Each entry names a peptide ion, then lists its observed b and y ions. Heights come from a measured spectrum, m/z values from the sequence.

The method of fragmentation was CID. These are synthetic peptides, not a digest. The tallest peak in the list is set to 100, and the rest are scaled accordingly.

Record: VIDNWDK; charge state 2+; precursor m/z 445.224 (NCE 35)
Mz=213.1598 I=21 label=b2
Mz=328.1867 I=2 label=b3
Mz=395.6901 I=1 label=y6^2
Mz=562.2620 I=4 label=y4
Mz=677.2889 I=100 label=y5
Mz=743.3359 I=2 label=b6
Mz=790.3730 I=6 label=y6

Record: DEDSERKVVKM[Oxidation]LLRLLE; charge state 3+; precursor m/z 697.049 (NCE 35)
Mz=245.0768 I=5 label=b2
Mz=261.1445 I=5 label=y2
Mz=366.6434 I=5 label=b6^2
Mz=480.2251 I=16 label=b8^2
Mz=516.3177 I=26 label=y8^2
Mz=530.3297 I=32 label=y4
Mz=565.8519 I=26 label=y9^2
Mz=576.1784 I=11 label=b5
Mz=593.8068 I=100 label=b10^2
Mz=615.3861 I=53 label=y10^2
Mz=643.4138 I=32 label=y5
Mz=667.3245 I=11 label=b11^2
Mz=679.4336 I=58 label=y11^2
Mz=723.8665 I=16 label=b12^2
Mz=756.4978 I=47 label=y6
Mz=757.4842 I=47 label=y12^2
Mz=780.4085 I=11 label=b13^2
Mz=822.0055 I=5 label=y13^2
Mz=858.4591 I=21 label=b14^2
Mz=860.3745 I=16 label=b7
Mz=865.5215 I=16 label=y14^2
Mz=903.5332 I=58 label=y7
Mz=915.0011 I=21 label=b15^2
Mz=923.0350 I=47 label=y15^2
Mz=959.4429 I=16 label=b8
Mz=971.5432 I=37 label=b16^2
Mz=1031.6282 I=16 label=y8
Mz=1058.5112 I=37 label=b9
Mz=1130.6965 I=5 label=y9

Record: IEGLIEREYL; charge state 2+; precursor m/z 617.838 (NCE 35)
Mz=243.1339 I=36 label=b2
Mz=295.1652 I=19 label=y2
Mz=300.1554 I=31 label=b3
Mz=355.1794 I=3 label=y5^2
Mz=406.2372 I=5 label=b7^2
Mz=411.7214 I=3 label=y6^2
Mz=413.2395 I=31 label=b4
Mz=424.2078 I=2 label=y3
Mz=468.2635 I=17 label=y7^2
Mz=470.7585 I=9 label=b8^2
Mz=496.7742 I=6 label=y8^2
Mz=526.3235 I=20 label=b5
Mz=552.2902 I=78 label=b9^2
Mz=561.2955 I=16 label=y9^2
Mz=580.3090 I=30 label=y4
Mz=655.3661 I=5 label=b6
Mz=709.3515 I=81 label=y5
Mz=811.4672 I=11 label=b7
Mz=822.4356 I=100 label=y6
Mz=935.5197 I=8 label=y7
Mz=940.5098 I=47 label=b8
Mz=992.5411 I=100 label=y8
Mz=1103.5731 I=20 label=b9
Mz=1121.5837 I=8 label=y9

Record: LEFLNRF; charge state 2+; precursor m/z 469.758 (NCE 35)
Mz=166.0863 I=3 label=y1
Mz=243.1339 I=50 label=b2
Mz=322.1874 I=3 label=y2
Mz=348.6950 I=7 label=y5^2
Mz=387.2189 I=12 label=b6^2
Mz=390.2024 I=17 label=b3
Mz=413.2163 I=5 label=y6^2
Mz=436.2303 I=16 label=y3
Mz=503.2864 I=5 label=b4
Mz=549.3143 I=19 label=y4
Mz=617.3293 I=1 label=b5
Mz=696.3828 I=100 label=y5
Mz=773.4304 I=7 label=b6
Mz=825.4254 I=2 label=y6

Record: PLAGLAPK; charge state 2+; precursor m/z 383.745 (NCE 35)
Mz=147.1128 I=2 label=y1
Mz=211.1441 I=25 label=b2
Mz=244.1656 I=10 label=y2
Mz=282.1812 I=7 label=b3
Mz=315.2027 I=4 label=y3
Mz=339.2027 I=2 label=b4
Mz=428.2867 I=2 label=y4
Mz=452.2867 I=3 label=b5
Mz=485.3082 I=13 label=y5
Mz=523.3239 I=7 label=b6
Mz=556.3453 I=100 label=y6
Mz=620.3766 I=2 label=b7
Mz=669.4294 I=18 label=y7

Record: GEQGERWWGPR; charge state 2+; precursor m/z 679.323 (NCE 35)
Mz=272.1717 I=5 label=y2
Mz=315.1299 I=3 label=b3
Mz=329.1932 I=20 label=y3
Mz=429.2301 I=62 label=y6^2
Mz=493.7514 I=3 label=y7^2
Mz=501.1940 I=3 label=b5
Mz=515.2725 I=21 label=y4
Mz=522.2621 I=4 label=y8^2
Mz=586.2914 I=100 label=y9^2
Mz=650.8127 I=5 label=y10^2
Mz=657.2951 I=21 label=b6
Mz=701.3518 I=30 label=y5
Mz=843.3744 I=11 label=b7
Mz=857.4529 I=3 label=y6
Mz=1029.4537 I=24 label=b8
Mz=1086.4752 I=16 label=b9
Mz=1183.5280 I=5 label=b10

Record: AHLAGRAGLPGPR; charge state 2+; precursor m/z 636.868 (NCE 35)
Mz=209.1033 I=46 label=b2
Mz=272.1717 I=6 label=y2
Mz=298.6794 I=1 label=y6^2
Mz=303.6772 I=3 label=b6^2
Mz=322.1874 I=56 label=b3
Mz=329.1932 I=10 label=y3
Mz=334.1979 I=2 label=y7^2
Mz=339.1957 I=3 label=b7^2
Mz=393.2245 I=15 label=b4
Mz=412.2485 I=3 label=y8^2
Mz=424.2485 I=8 label=b9^2
Mz=426.2459 I=62 label=y4
Mz=440.7592 I=8 label=y9^2
Mz=450.2459 I=6 label=b5
Mz=472.7749 I=11 label=b10^2
Mz=476.2778 I=12 label=y10^2
Mz=501.2856 I=5 label=b11^2
Mz=532.8198 I=25 label=y11^2
Mz=539.3300 I=13 label=y5
Mz=549.8120 I=4 label=b12^2
Mz=596.3515 I=36 label=y6
Mz=601.3492 I=29 label=y12^2
Mz=606.3470 I=59 label=b6
Mz=667.3886 I=45 label=y7
Mz=677.3842 I=5 label=b7
Mz=734.4056 I=11 label=b8
Mz=823.4897 I=2 label=y8
Mz=847.4897 I=100 label=b9
Mz=880.5112 I=6 label=y9
Mz=944.5425 I=14 label=b10
Mz=951.5483 I=6 label=y10
Mz=1001.5639 I=12 label=b11
Mz=1064.6323 I=5 label=y11
Mz=1098.6167 I=23 label=b12

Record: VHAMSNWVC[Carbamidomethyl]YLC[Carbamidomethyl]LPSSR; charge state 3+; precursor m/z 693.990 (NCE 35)
Mz=223.6215 I=1 label=y4^2
Mz=262.1510 I=2 label=y2
Mz=308.1717 I=1 label=b3
Mz=349.1830 I=2 label=y3
Mz=360.1789 I=5 label=y6^2
Mz=413.6869 I=5 label=b7^2
Mz=416.7209 I=7 label=y7^2
Mz=439.2122 I=2 label=b4
Mz=446.2358 I=100 label=y4
Mz=463.2211 I=9 label=b8^2
Mz=498.2526 I=7 label=y8^2
Mz=526.2442 I=2 label=b5
Mz=543.2364 I=9 label=b9^2
Mz=559.3198 I=31 label=y5
Mz=578.2679 I=31 label=y9^2
Mz=624.7681 I=19 label=b10^2
Mz=627.8021 I=9 label=y10^2
Mz=640.2872 I=5 label=b6
Mz=681.3101 I=38 label=b11^2
Mz=719.3505 I=67 label=y6
Mz=720.8417 I=15 label=y11^2
Mz=761.3254 I=33 label=b12^2
Mz=817.8674 I=92 label=b13^2
Mz=821.3793 I=2 label=y13^2
Mz=826.3665 I=17 label=b7
Mz=832.4346 I=19 label=y7
Mz=866.3939 I=10 label=b14^2
Mz=886.8995 I=3 label=y14^2
Mz=909.9099 I=5 label=b15^2
Mz=922.4180 I=3 label=y15^2
Mz=925.4349 I=16 label=b8
Mz=953.4258 I=4 label=b16^2
Mz=990.9475 I=2 label=y16^2
Mz=995.4979 I=15 label=y8
Mz=1085.4656 I=7 label=b9
Mz=1155.5286 I=19 label=y9
Mz=1248.5288 I=3 label=b10
Mz=1361.6129 I=3 label=b11

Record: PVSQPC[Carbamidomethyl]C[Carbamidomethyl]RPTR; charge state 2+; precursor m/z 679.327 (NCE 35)
Mz=197.1284 I=16 label=b2
Mz=276.1666 I=3 label=y2
Mz=284.1605 I=22 label=b3
Mz=373.2194 I=100 label=y3
Mz=412.2191 I=41 label=b4
Mz=473.7209 I=56 label=y7^2
Mz=509.2718 I=6 label=b5
Mz=529.3205 I=38 label=y4
Mz=537.7502 I=34 label=y8^2
Mz=581.2662 I=88 label=y9^2
Mz=592.2710 I=6 label=b10^2
Mz=630.8004 I=56 label=y10^2
Mz=669.3025 I=41 label=b6
Mz=689.3511 I=9 label=y5
Mz=829.3331 I=6 label=b7
Mz=946.4346 I=50 label=y7
Mz=985.4342 I=100 label=b8
Mz=1074.4932 I=3 label=y8
Mz=1082.4869 I=6 label=b9
Mz=1161.5251 I=6 label=y9
Mz=1183.5347 I=50 label=b10

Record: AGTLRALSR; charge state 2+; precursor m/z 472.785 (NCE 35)
Mz=175.1190 I=34 label=y1
Mz=230.1135 I=15 label=b3
Mz=262.1510 I=17 label=y2
Mz=301.6903 I=5 label=y5^2
Mz=343.1976 I=2 label=b4
Mz=358.2323 I=14 label=y6^2
Mz=375.2350 I=17 label=y3
Mz=385.7296 I=3 label=b8^2
Mz=408.7561 I=8 label=y7^2
Mz=437.2669 I=8 label=y8^2
Mz=446.2722 I=100 label=y4
Mz=499.2987 I=19 label=b5
Mz=570.3358 I=7 label=b6
Mz=602.3733 I=2 label=y5
Mz=683.4199 I=41 label=b7
Mz=770.4519 I=54 label=b8